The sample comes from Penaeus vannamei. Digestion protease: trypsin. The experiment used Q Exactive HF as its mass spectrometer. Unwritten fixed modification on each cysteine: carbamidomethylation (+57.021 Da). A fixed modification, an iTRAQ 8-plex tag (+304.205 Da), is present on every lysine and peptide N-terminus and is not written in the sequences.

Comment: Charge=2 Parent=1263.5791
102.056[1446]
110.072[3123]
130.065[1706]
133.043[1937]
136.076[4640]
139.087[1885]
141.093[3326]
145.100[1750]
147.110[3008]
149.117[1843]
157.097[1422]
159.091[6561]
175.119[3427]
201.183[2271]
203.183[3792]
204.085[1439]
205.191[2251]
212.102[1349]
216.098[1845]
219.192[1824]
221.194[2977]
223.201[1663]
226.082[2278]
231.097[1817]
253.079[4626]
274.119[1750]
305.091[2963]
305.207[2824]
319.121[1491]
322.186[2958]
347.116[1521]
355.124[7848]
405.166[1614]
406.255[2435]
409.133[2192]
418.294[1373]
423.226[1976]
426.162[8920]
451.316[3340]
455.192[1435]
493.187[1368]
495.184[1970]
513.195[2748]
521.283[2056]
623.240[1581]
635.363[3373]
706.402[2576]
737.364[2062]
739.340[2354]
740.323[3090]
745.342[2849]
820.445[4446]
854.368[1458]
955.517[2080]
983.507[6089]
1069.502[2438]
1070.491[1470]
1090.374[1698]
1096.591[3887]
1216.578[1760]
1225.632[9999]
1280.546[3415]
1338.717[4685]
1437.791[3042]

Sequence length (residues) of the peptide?
It has 19 residues.

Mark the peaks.
m/z 455.192: y3 +WSY
m/z 406.255: b1 +T
m/z 635.363: b3 +TQ
m/z 706.402: b4 +A
m/z 820.445: b5 +N
m/z 983.507: b6 +Y
m/z 1096.591: b7 +L
m/z 1225.632: b8 +E
m/z 1338.717: b9 +I
m/z 1437.791: b10 +V
m/z 955.517: a6
m/z 305.091: internal SGC
m/z 102.056: imm E
m/z 133.043: imm C(cam)
m/z 136.076: imm Y
m/z 159.091: imm W

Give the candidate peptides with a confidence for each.
TTQANYLEIVTNDSGCWSY, probability 0.99

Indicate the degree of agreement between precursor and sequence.
Error -9.9 ppm vs. calculated m/z 1263.5916.